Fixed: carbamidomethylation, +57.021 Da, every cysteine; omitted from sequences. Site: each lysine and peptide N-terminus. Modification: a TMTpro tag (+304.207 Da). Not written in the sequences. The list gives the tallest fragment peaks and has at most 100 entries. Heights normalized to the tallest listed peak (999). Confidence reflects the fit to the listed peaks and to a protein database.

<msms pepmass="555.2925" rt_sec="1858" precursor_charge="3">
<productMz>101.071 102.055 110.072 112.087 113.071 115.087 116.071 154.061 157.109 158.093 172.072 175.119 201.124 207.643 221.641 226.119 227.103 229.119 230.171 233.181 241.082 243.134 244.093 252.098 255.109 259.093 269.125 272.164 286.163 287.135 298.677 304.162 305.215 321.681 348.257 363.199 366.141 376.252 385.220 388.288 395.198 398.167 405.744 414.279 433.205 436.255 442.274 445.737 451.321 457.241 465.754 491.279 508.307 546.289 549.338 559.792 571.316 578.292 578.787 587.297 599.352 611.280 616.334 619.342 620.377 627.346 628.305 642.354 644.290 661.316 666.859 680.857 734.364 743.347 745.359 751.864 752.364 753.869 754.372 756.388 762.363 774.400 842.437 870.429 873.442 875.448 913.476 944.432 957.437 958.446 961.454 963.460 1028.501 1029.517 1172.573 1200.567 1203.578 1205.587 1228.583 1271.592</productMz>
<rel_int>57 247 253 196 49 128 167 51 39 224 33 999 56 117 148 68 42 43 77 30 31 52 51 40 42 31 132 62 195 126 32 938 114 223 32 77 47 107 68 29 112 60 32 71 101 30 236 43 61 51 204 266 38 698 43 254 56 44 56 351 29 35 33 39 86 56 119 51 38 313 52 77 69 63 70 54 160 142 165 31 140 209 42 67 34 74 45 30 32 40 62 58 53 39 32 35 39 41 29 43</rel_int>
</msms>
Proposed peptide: ADQDRLDLEER
Confidence: confident, 99%
Mods: only the fixed ones
Theoretical neutral mass: 1662.8498 Da
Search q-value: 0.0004
Source protein: Structural maintenance of chromosomes protein 1A (SMC1A, Q14683)
Taxon: Homo sapiens
Observed mass: 1662.856 Da
Order not fixed by the main ion series: none
Ions assigned: [(101.071, "imm(Q)"), (102.055, "imm(E)"), (112.087, "imm(R-NH3)"), (157.109, "y(1)-H2O+"), (158.093, "y(1)-NH3+"), (175.119, "y(1)+"), (201.124, "int LD-CO"), (229.119, "int LD"), (241.082, "int EE-H2O"), (243.134, "int LE"), (244.093, "int DQ"), (259.093, "int EE"), (287.135, "y(2)-NH3+"), (304.162, "y(2)+"), (305.215, "cleaved tag"), (348.257, "a(1)+"), (376.252, "b(1)+"), (385.220, "int DRL"), (433.205, "y(3)+"), (445.737, "b(5)++"), (457.241, "y(7)-NH3++"), (465.754, "y(7)++"), (491.279, "b(2)+"), (546.289, "y(4)+"), (559.792, "b(7)++"), (578.292, "y(9)-H2O++"), (578.787, "y(9)-NH3++"), (587.297, "y(9)++"), (616.334, "b(8)++"), (619.342, "b(3)+"), (644.290, "y(5)-NH3+"), (661.316, "y(5)+"), (680.857, "b(9)++"), (734.364, "b(4)+"), (756.388, "y(6)-H2O+"), (774.400, "y(6)+"), (873.442, "b(5)-NH3+"), (913.476, "y(7)-NH3+"), (1028.501, "y(8)-NH3+"), (1271.592, "y(10)-NH3+")]

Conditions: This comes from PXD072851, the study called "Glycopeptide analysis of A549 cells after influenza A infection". Experimental condition: organism: Homo sapiens; influenza A virus; strain: A549; material: cells; fraction: F13. The digesting enzyme was trypsin. Fragmentation was carried out by HCD.